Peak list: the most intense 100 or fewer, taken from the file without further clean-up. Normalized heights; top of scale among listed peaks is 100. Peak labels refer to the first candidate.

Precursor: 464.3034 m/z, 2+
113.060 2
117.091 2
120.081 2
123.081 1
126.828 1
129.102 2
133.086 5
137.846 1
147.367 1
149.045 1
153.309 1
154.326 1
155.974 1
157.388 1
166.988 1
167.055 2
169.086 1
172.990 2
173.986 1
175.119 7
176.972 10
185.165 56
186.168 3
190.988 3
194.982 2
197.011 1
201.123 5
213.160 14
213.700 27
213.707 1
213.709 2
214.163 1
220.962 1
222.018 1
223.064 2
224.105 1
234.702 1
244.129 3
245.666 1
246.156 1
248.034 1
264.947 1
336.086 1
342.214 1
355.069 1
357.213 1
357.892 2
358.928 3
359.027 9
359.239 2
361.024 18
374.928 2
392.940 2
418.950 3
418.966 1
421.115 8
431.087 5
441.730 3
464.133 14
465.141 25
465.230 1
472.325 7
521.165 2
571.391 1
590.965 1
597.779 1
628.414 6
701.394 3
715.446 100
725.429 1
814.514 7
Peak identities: 175.119 (y1), 185.165 (a2), 186.168 (a2 M+1), 213.160 (b2), 244.129 (internal-VSG), 246.156 (y2), 342.214 (y3-NH3), 357.213 (b4), 359.239 (y3), 472.325 (y4), 571.391 (y5), 628.414 (y6), 715.446 (y7), 814.514 (y8)
Likeliest peptide: IVSGVILAR
Probability: 0.99
Other candidates: none close
Elemental formula: C42H78N12O11 | Calculated mass: 926.5913 Da | Error: +1.0 ppm | Backbone bonds with an ion: 8 of 8 | Protein's organism: Synechocystis sp. | Precursor neutral mass: 926.592 Da

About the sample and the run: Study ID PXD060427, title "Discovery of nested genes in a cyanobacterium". The sample analysed here came from Synechocystis sp. PCC 6803. Sample details: strain: PCC 6803 wild type; material: cells; genotype: wild type carrying rhamnose-inducible FLAG-tagged protein plasmid; medium: CD medium, high-density cultivation; time: 24 h after rhamnose induction; extract: anti-FLAG co-immunoprecipitation eluate. The proteins were cleaved with trypsin. Acquired on Q Exactive HF. These are deconvoluted peaks, so an ion of higher charge, the precursor included, can appear at its 1+ m/z.